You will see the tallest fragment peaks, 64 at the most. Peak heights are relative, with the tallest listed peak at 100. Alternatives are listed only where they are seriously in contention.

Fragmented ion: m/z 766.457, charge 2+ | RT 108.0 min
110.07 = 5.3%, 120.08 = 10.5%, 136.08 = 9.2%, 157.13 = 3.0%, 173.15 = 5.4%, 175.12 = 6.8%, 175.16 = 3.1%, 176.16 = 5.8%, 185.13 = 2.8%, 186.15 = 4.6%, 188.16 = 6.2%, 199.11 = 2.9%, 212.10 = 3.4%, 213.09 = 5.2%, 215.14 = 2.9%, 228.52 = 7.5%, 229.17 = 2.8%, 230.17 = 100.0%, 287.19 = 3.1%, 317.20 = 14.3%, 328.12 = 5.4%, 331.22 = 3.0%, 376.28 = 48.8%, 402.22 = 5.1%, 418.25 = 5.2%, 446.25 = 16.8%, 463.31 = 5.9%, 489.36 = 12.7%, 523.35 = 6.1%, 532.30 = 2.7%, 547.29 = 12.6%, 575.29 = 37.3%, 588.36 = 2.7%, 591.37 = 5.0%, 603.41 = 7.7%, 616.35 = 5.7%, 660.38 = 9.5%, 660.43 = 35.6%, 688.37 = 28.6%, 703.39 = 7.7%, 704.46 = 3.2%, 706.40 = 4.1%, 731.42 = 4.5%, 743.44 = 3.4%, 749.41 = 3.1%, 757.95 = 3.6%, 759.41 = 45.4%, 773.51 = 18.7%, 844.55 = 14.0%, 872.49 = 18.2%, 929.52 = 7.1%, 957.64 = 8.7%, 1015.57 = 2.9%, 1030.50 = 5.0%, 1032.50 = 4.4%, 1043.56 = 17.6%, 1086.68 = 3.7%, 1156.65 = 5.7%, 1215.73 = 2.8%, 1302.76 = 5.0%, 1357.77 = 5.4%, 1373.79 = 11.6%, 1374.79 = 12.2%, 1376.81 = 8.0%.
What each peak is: 157.13: internal-LA-CO | 185.13: internal-LA | 230.17: whole tag | 317.20: b1 | 376.28: y1 | 418.25: a2 | 446.25: b2 | 489.36: y2 | 547.29: a3 | 575.29: b3 | 603.41: y3 | 660.38: a4 | 660.43: y4 | 688.37: b4 | 731.42: a5 | 757.95: p-NH3++ | 759.41: b5 | 773.51: y5 | 844.55: y6 | 872.49: b6 | 929.52: b7 | 957.64: y7 | 1015.57: a8 | 1043.56: b8 | 1086.68: y8 | 1156.65: b9 | 1215.73: y9
Peptide candidates:
1) (tmt)-SEELAIGNIK(tmt)	firm
Mods: a TMT 6/10/11-plex tag on the N-terminus and a TMT 6/10/11-plex tag on K10
Calculated monoisotopic mass: 1530.9023 Da
Intensity explained: 71%
Backbone bonds with an ion: 9 of 9
Source protein: Small COPII coat GTPase SAR1 (SAR1, P20606)
Position in protein: 59-68
Taxon: Saccharomyces cerevisiae

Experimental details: In terms of species, the sample is from Saccharomyces cerevisiae. Experimental condition: strain: BY4743 (diploid); material: isolated nuclei. Proteins were proteolysed with trypsin. The spectra were recorded on Q Exactive.